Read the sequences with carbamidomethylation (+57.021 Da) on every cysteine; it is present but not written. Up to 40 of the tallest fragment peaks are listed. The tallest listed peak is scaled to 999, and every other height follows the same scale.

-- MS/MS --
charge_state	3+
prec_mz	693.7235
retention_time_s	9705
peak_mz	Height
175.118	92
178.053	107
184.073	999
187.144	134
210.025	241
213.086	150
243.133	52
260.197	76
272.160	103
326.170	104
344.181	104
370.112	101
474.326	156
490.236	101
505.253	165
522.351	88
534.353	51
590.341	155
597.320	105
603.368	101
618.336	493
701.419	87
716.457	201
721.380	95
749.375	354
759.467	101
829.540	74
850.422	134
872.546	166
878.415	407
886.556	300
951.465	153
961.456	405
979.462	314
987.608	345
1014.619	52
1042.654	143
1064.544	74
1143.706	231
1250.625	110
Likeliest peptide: RFSNLMETITGIIETLIK (prob. 99%)
Modified residues: none | Elemental formula: C93H159N23O28S | Calculated mass: 2078.1446 Da | Matched intensity: 62% | Bond coverage: 13 of 17 | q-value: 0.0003 | Protein: Apolipoprotein B-100 (apoba, A0A1S3SQ44) | Location: 4170-4187 | Precursor neutral mass: 2078.149 Da
Labelled peaks: 618.336 b5, 878.415 b7, 961.456 b8-H2O, 749.375 b6, 987.608 y9, 979.462 b8, 886.556 y8, 716.457 y6, 505.253 b4, 474.326 y4, 590.341 a5, 951.465 a8, 850.422 a7, 187.144 y3^2+, 1250.625 b11, 326.170 int ETI-H2O, 344.181 int ETI, 272.160 int ITG, 490.236 b8^2+, 603.368 y5, 721.380 a6, 260.197 y2, 829.540 y7, 243.133 int IE

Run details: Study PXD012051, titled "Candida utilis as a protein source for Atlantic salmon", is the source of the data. Sample source (organism): Salmo salar. Enzyme used for proteolysis: trypsin. The instrument in this experiment was Q Exactive.